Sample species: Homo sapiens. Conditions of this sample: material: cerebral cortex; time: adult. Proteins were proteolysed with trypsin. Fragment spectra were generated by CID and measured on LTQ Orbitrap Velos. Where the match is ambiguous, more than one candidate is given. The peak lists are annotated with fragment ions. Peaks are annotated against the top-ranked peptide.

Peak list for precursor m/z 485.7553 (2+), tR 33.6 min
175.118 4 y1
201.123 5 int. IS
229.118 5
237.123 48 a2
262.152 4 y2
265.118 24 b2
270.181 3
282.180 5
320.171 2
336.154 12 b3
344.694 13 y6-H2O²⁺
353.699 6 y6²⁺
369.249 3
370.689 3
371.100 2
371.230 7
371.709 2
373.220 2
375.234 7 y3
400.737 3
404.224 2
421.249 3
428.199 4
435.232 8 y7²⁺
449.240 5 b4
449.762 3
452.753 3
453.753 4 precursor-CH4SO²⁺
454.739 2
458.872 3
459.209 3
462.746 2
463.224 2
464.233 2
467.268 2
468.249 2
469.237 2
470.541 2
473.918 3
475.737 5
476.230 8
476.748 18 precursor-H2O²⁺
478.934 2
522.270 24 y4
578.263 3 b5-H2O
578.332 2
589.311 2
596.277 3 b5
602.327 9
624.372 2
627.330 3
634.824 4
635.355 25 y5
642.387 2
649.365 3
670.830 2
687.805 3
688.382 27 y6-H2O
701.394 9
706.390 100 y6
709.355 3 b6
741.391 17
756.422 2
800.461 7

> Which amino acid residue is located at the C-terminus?
It is arginine (R).

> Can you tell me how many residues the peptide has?
It has 8 residues.

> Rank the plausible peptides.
{"TYAIM(ox)ISR": 0.99}

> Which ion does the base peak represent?
Peak m/z 706.390 -> y6: the last 6 residues (AIMISR), charge 1+.

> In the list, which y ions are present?
y1, y2, y3, y4, y5, y6 and y7.